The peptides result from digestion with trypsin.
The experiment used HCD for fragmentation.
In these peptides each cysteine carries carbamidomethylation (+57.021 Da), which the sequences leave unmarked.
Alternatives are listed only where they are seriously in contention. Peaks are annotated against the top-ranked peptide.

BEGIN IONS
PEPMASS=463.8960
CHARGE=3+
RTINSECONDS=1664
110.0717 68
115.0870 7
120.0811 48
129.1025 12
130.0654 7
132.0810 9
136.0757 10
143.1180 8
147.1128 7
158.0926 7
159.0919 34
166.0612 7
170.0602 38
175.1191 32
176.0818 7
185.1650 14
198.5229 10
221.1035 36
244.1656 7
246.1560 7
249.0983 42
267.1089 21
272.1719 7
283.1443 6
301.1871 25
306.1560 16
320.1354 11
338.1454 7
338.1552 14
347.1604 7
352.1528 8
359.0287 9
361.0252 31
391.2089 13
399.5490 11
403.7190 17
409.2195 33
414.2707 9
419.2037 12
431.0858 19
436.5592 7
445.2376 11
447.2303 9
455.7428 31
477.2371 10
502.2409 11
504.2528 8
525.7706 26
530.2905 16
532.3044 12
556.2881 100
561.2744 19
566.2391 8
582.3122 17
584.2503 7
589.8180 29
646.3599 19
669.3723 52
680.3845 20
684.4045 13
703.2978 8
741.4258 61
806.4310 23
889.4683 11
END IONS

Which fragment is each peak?
y1 at 175.1191; y2 at 246.1560; y3 at 409.2195; y4 at 556.2881; y5 at 669.3723; y6 at 806.4310; y6++ at 403.7190; y7++ at 477.2371; b2 at 267.1089; b3 at 338.1454; b5 at 584.2503; y1-NH3 at 158.0926; y3-H2O at 391.2089; y7-CH4SO at 889.4683; y7-CH4SO++ at 445.2376; b2-H2O at 249.0983; b3-H2O at 320.1354; b4-H2O at 419.2037; b5-H2O at 566.2391; b6-H2O at 703.2978; b6-H2O++ at 352.1528; imm H at 110.0717; imm F at 120.0811; imm Y at 136.0757

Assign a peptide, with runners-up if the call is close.
EHAVM[Oxidation]HLFYAR [almost certain, 99%]

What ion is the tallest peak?
m/z 556.2881 is identified as y4, representing the last 4 residues (FYAR), charge 1+.

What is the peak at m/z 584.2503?
The peak at m/z 584.2503 is assigned to b5, which represents the first 5 residues (EHAVM), charge 1+.

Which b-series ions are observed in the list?
b2, b3 and b5.

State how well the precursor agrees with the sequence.
m/z (calc) = 463.8959; error = +0.2 ppm.